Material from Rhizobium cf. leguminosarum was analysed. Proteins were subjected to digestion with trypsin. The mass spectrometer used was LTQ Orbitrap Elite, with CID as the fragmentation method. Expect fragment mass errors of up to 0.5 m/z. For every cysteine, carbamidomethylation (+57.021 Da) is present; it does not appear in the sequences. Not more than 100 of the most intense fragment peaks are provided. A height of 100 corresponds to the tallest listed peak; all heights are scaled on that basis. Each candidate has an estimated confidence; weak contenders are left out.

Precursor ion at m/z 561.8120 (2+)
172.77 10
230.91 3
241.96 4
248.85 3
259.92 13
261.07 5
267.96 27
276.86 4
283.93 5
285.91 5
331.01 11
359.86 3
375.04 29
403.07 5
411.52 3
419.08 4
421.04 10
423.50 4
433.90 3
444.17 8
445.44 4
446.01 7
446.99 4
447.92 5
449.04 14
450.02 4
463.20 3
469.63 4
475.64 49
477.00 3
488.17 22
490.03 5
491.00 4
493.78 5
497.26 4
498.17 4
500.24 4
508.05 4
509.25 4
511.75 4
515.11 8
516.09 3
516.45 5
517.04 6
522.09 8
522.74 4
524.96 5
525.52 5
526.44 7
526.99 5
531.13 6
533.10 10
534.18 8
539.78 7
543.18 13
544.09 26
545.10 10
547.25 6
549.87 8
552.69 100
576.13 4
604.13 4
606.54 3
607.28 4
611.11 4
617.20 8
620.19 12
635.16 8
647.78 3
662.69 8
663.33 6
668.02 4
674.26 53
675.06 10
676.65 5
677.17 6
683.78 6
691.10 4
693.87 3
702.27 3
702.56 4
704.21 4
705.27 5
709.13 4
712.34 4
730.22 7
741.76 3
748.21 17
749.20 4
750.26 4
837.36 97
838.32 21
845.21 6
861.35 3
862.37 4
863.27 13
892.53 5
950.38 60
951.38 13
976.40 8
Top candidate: ATLYWLDLK - 99%
Modifications: none
Error: -2.4 ppm
Bonds covered: 7 of 8
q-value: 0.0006
Interpreted peaks:
y2	259.92
b3-H2O	267.96
y3	375.04
a4	421.04
b4	449.04
b4 isotope	450.02
y7++	475.64
y4	488.17
precursor-H2O++	552.69
b5-H2O	617.20
b5	635.16
y5	674.26
b6-H2O	730.22
b6	748.21
b6 isotope	749.20
y6	837.36
y6 isotope	838.32
b7-H2O	845.21
b7	863.27
y7	950.38
y7 isotope	951.38
b8	976.40